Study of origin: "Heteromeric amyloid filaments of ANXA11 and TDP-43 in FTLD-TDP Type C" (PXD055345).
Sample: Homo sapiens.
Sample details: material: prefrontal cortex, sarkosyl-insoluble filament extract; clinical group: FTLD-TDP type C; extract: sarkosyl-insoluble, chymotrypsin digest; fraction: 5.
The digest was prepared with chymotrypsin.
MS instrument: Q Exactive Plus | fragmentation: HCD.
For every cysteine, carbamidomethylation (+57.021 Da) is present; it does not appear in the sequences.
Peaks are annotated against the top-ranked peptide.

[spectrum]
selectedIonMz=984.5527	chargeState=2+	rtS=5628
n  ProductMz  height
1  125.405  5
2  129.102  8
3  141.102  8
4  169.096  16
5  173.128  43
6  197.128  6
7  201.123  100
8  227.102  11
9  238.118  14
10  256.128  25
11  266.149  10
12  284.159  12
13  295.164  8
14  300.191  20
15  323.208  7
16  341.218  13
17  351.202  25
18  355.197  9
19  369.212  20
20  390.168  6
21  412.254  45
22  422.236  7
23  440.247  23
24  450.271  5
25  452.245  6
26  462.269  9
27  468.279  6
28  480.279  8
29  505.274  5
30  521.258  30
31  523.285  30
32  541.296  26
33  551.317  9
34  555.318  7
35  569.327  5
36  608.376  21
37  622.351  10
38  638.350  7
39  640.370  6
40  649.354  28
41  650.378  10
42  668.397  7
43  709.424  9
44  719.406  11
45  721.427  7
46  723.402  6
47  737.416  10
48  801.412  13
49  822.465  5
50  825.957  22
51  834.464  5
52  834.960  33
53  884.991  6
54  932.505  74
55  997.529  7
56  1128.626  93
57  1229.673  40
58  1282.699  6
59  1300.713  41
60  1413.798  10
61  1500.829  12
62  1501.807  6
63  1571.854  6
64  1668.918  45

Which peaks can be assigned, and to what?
{"y(2)": 295.16, "y(4)": 521.26, "y(5)": 649.35, "y(8)": 932.51, "y(10)": 1128.63, "y(11)": 1229.67, "y(12)": 1300.71, "y(13)": 1413.80, "y(14)": 1500.83, "y(15)": 1571.85, "y(16)": 1668.92, "y(16)++": 834.96, "b(2)": 201.12, "b(3)": 300.19, "b(5)": 468.28, "b(6)": 555.32, "b(7)": 668.40, "y(12)-H2O": 1282.70, "y(16)-H2O++": 825.96, "b(5)-H2O": 450.27, "b(7)-H2O": 650.38, "b(8)-H2O": 721.43, "b(9)-H2O": 822.47, "a(2)": 173.13, "int. PA-CO": 141.10, "int. PA": 169.10, "int. VP": 197.13, "int. PE": 227.10, "int. PAS-H2O": 238.12, "int. PAS": 256.13, "int. VPS-H2O": 266.15, "int. VPS": 284.16, "int. KPE": 355.20, "int. PASI": 369.21, "int. PEY": 390.17, "int. PSVK": 412.25, "int. PASIA": 440.25, "int. PVPSV": 480.28, "int. PASIAT": 541.30, "int. PVPSVK": 608.38, "int. PSVKPE": 638.35}

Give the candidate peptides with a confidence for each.
TVVPASIATPVPSVKPEYL
Posterior probability: 99%
Other contenders: none